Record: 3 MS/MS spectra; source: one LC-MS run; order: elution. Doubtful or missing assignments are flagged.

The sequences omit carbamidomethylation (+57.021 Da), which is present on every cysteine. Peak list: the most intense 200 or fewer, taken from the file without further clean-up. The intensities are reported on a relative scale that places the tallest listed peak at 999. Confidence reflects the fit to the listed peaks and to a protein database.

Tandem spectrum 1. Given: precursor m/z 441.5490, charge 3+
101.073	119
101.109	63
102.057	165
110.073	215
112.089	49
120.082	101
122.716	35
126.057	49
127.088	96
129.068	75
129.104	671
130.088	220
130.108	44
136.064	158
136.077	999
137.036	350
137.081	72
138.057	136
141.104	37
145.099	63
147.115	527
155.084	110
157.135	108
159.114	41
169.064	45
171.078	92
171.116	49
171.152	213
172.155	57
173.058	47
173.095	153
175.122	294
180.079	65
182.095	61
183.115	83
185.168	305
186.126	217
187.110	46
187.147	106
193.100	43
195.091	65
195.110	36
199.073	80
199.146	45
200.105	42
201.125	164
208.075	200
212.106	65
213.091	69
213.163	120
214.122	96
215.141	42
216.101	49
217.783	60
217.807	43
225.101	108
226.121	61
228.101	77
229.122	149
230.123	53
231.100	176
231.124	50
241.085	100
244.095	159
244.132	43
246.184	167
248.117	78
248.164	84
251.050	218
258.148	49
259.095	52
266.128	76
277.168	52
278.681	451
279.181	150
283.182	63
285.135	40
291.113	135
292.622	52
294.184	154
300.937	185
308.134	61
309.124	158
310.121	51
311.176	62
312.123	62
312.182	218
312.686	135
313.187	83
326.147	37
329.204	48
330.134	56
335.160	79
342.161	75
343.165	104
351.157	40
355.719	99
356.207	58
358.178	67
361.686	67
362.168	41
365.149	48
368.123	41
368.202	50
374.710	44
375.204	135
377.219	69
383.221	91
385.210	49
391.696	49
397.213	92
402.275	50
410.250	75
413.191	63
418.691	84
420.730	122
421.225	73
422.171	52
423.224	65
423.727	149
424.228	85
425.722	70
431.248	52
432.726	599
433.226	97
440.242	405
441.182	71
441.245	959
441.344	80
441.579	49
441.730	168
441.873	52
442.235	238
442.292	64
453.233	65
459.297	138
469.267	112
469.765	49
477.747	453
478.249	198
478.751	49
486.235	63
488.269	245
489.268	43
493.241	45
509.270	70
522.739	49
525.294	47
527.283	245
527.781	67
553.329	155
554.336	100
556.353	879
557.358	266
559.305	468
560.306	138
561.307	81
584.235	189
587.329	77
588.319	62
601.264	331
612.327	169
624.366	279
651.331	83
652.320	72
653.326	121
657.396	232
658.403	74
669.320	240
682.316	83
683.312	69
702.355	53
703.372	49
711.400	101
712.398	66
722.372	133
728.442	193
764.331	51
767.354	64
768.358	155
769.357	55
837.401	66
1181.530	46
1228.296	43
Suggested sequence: KN(+0.98)NQDYAGHFK [70%]; KNN(+0.98)QDYAGHFK [30%]
Same sequence; the site is what is uncertain.
Protein's organism: Carnobacterium divergens
Peak assignments, assuming the first:
  147.115 y1 +K
  294.184 y2 +F
  431.248 y3 +H
  488.269 y4 +G
  559.305 y5 +A
  722.372 y6 +Y
  361.686 y6^2+
  837.401 y7 +D
  244.132 b2 +KN(+0.98)
  358.178 b3 +N
  486.235 b4 +Q
  601.264 b5 +D
  764.331 b6 +Y
  129.104 y1-18
  130.088 y1-17
  226.121 b2-18
  171.078 b3-17^2+
  584.235 b5-17
  292.622 b5-17^2+
  101.109 a1
  266.128 AGH internal
  342.161 GHF internal
  101.073 imm Q
  110.073 imm H
  120.082 imm F
  136.077 imm Y
  130.108 y1-18 isotope
  137.081 imm Y isotope
  489.268 y4 isotope
  560.306 y5 isotope
  561.307 y5 2nd isotope

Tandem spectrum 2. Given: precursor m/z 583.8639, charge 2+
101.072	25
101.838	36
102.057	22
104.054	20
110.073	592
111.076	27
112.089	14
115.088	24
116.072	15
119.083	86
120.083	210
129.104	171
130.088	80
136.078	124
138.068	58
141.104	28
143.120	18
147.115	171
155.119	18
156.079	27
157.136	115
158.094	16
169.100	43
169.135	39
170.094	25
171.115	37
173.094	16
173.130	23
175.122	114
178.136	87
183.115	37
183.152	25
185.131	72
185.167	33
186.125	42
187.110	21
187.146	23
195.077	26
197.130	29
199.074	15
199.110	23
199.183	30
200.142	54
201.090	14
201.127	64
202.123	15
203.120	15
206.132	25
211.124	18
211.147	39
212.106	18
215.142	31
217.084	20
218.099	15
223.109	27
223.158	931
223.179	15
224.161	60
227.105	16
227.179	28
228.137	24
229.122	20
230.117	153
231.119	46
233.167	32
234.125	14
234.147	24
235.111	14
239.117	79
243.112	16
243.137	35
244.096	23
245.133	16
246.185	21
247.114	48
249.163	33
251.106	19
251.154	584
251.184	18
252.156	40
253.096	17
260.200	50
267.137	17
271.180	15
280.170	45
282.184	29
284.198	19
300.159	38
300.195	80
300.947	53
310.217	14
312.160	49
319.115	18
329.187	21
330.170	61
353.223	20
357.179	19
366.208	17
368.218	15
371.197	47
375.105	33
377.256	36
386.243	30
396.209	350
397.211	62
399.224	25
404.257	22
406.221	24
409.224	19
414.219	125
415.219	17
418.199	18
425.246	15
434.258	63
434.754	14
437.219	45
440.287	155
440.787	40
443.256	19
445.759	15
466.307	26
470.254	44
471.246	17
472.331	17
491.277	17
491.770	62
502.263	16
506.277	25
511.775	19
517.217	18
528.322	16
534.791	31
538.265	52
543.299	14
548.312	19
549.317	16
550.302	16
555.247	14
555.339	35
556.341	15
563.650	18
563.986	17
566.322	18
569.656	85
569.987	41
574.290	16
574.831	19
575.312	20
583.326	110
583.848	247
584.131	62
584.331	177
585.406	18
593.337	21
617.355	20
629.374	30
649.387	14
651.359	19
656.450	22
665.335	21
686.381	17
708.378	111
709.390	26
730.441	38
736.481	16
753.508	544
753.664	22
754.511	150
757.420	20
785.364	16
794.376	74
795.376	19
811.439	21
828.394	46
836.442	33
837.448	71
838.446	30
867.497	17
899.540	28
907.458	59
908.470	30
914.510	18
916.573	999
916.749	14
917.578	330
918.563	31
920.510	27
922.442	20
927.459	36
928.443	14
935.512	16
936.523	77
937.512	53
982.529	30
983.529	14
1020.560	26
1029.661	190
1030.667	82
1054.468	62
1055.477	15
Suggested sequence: HIYPALALIR [98%]
Cleavages seen: 6 of 9
Peak assignments:
  175.122 y1 +R
  472.331 y4 +ALI
  656.450 y6 +AL
  753.508 y7 +P
  377.256 y7^2+
  916.573 y8 +Y
  1029.661 y9 +I
  251.154 b2 +HI
  414.219 b3 +Y
  158.094 y1-17
  271.180 y2-17
  736.481 y7-17
  899.540 y8-17
  396.209 b3-18
  223.158 a2
  141.104 PA-28 internal
  157.136 AL-28 internal
  169.100 PA internal
  185.131 AL internal
  199.183 LI-28 internal
  227.179 LI internal
  282.184 PAL internal
  353.223 PALA internal
  466.307 PALAL internal
  110.073 imm H
  112.089 imm R-17
  136.078 imm Y
  111.076 imm H isotope
  224.161 a2 isotope
  252.156 b2 isotope
  397.211 b3-18 isotope
  415.219 b3 isotope
  754.511 y7 isotope
  917.578 y8 isotope
  1030.667 y9 isotope

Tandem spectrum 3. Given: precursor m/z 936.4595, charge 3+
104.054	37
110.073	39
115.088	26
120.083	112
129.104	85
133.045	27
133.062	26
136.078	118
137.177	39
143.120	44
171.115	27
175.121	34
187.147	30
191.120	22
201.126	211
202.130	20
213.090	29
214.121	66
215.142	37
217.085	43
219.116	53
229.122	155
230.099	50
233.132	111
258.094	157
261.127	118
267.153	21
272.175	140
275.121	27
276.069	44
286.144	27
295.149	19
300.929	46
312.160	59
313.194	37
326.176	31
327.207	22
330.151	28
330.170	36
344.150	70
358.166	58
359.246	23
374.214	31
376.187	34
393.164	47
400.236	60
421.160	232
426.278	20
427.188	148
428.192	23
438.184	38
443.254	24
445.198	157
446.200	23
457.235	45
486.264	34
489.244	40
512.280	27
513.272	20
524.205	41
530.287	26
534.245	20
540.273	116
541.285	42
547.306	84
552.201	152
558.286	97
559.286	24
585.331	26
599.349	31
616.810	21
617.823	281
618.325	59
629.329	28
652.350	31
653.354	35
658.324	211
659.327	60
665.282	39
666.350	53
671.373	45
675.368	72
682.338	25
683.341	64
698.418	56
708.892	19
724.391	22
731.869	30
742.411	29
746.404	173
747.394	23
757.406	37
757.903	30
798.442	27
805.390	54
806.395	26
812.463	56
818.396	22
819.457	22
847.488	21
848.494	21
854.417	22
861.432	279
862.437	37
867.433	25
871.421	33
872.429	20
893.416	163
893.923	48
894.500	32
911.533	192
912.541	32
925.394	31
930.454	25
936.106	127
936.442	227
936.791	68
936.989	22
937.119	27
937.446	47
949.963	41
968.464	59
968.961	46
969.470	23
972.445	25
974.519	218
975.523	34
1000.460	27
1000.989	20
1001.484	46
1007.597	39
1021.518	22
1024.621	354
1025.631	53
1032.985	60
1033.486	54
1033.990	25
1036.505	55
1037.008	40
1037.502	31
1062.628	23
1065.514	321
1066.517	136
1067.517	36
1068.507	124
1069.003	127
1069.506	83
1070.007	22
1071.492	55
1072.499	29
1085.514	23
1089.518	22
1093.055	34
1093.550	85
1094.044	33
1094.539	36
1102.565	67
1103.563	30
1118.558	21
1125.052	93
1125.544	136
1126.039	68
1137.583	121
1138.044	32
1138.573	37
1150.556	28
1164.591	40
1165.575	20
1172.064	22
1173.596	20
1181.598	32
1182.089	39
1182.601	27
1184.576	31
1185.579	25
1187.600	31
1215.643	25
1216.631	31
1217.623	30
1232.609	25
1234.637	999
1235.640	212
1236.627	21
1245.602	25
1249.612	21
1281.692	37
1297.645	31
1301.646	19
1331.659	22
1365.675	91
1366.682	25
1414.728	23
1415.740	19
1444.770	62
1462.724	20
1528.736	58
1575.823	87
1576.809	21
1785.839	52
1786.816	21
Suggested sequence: DLDTLLAESDVVSM(+15.99)HVPYFPGQNDK as its M+1 isotope [95%]
Cleavages seen: 14 of 24
Protein's organism: Carnobacterium divergens
Peak assignments:
  376.187 y3 +NDK
  658.324 y6 +PGQ
  805.390 y7 +F
  968.464 y8 +Y
  1065.514 y9 +P
  1164.591 y10 +V
  1301.646 y11 +H
  867.433 y15^2+
  1032.985 y18^2+ +ESD
  1068.507 y19^2+ +A
  1125.052 y20^2+ +L
  1181.598 y21^2+ +L
  229.122 b2 +DL
  344.150 b3 +D
  445.198 b4 +T
  558.286 b5 +L
  671.373 b6 +L
  742.411 b7 +A
  871.421 b16^2+
  1001.484 b18^2+ +PY
  129.104 y1-18
  1000.989 y18-64^2+
  1036.505 y19-64^2+
  427.188 b4-18
  540.273 b5-18
  653.354 b6-18
  724.391 b7-18
  201.126 a2
  530.287 a5
  930.454 precursor-17^3+
  312.160 LDT-18 internal
  330.170 LDT internal
  443.254 LDTL internal
  104.054 imm M
  110.073 imm H
  120.083 imm F
  136.078 imm Y
  202.130 a2 isotope
  428.192 b4-18 isotope
  446.200 b4 isotope
  559.286 b5 isotope
  659.327 y6 isotope
  806.395 y7 isotope
  969.470 y8 isotope
  1033.486 y18^2+ isotope
  1033.990 y18^2+ 2nd isotope
  1037.008 y19-64^2+ isotope
  1037.502 y19-64^2+ 2nd isotope
  1066.517 y9 isotope
  1067.517 y9 2nd isotope
  1069.003 y19^2+ isotope
  1069.506 y19^2+ 2nd isotope
  1070.007 y19^2+ 3rd isotope
  1125.544 y20^2+ isotope
  1126.039 y20^2+ 2nd isotope

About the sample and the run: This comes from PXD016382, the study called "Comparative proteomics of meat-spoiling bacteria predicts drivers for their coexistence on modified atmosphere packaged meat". Experimental condition: material: bacterial cells; medium: meat simulation medium; time: exponential growth phase. Cleaved with trypsin. MS2 spectra: HCD, acquired on Q Exactive HF-X.